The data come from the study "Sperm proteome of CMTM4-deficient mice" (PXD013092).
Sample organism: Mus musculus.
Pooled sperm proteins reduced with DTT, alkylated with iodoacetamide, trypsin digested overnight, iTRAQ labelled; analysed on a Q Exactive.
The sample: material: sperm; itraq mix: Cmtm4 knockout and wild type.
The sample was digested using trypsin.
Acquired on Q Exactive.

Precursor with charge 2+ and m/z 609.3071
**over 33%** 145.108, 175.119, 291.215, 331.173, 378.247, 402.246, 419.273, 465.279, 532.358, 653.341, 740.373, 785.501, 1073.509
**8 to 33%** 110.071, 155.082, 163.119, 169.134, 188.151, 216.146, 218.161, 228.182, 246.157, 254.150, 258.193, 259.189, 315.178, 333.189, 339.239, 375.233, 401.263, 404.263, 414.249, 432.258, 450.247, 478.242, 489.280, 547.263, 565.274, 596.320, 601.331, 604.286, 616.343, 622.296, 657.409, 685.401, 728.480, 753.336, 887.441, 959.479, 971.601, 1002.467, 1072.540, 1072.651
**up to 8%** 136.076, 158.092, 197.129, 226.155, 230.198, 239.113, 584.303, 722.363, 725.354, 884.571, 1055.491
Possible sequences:
1) (+144.10)-ADFSGMSSK(+144.10) (99%)
Modified residues: an iTRAQ 4-plex tag on the N-terminus and an iTRAQ 4-plex tag on K9; Formula: C46[13C]6H84N12[15N]2O17S; Theoretical neutral mass: 1216.6002 Da; Measured neutral mass: 1216.600 Da; Residues the ladder does not order: none
Explained peaks:
145.108,intact tag
188.151,a1
216.146,b1
291.215,y1
331.173,b2
378.247,y2
450.247,a3
465.279,y3
478.242,b3
547.263,b4-H2O
565.274,b4
596.320,y4
604.286,b5-H2O
622.296,b5
653.341,y5
722.363,y6-H2O
740.373,y6
753.336,b6
887.441,y7
1002.467,y8